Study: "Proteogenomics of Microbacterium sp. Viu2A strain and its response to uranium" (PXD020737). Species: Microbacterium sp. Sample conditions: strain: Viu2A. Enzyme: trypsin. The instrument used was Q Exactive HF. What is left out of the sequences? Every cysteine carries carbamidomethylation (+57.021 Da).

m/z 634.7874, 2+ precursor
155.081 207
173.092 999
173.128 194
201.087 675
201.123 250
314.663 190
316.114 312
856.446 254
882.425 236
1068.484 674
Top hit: AEDADNETYLK
Assignment confidence: probable, 90%
Elemental formula: C53H81N13O23
Theoretical neutral mass: 1267.5568 Da
Error: +2.7 ppm
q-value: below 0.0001
Observed mass: 1267.560 Da
Order not shown by the fragments: A1-E2, D5-K11
Ions assigned: 173.092 -> a(2), 201.087 -> b(2), 316.114 -> b(3), 882.425 -> y(7), 1068.484 -> y(9)